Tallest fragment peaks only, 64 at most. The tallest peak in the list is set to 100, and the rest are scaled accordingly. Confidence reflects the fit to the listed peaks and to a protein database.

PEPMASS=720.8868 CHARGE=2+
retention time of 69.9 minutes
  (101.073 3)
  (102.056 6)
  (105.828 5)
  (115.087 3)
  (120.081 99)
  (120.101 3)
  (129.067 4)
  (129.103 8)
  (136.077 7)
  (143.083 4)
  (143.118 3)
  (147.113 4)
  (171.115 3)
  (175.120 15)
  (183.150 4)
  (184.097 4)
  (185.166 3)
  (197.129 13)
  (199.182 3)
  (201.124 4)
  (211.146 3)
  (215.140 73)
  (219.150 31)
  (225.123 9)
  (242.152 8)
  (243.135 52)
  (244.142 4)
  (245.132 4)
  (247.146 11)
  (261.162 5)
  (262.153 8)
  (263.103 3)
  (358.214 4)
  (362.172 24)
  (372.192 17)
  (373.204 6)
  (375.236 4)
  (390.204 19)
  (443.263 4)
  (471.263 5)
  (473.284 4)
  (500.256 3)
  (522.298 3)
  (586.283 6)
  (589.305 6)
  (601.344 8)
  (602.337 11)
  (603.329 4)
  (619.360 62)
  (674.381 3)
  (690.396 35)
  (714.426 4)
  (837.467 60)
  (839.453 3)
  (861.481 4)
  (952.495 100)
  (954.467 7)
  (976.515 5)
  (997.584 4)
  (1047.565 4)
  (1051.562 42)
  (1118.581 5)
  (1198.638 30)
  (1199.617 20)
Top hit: EIFVDFAPFLSR
Estimated confidence: 99%
Molecular formula: C70H101N15O18
Calculated monoisotopic mass: 1439.7449 Da
Error: +9.8 ppm
Bond coverage: 9 of 11
Precursor neutral mass: 1439.759 Da
Matched peaks: y1+ (175.120); y2+ (262.153); y3+ (375.236); y5+ (619.360); y6+ (690.396); y7+ (837.467); y8+ (952.495); y9+ (1051.562); y10+ (1198.638); b2+ (243.135); b3+ (390.204); y2-H2O+ (244.142); y3-NH3+ (358.214); y5-H2O+ (601.344); y5-NH3+ (602.337); b2-H2O+ (225.123); b3-H2O+ (372.192); b4-H2O+ (471.263); a1+ (102.056); a2+ (215.140); int LS (201.124); int FV-CO (219.150); int PF (245.132); int FV (247.146); int IF (261.162); int DF (263.103); int FVD (362.172); imm F (120.081)

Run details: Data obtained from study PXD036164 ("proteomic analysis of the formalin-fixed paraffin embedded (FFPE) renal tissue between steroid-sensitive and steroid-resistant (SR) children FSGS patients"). This sample is of Homo sapiens origin. Recorded for this sample: material: kidney biopsy, formalin-fixed paraffin-embedded; clinical group: focal segmental glomerulosclerosis (children). The proteins were cleaved with trypsin. The measurements used Q Exactive HF as the mass spectrometer and HCD for fragmentation.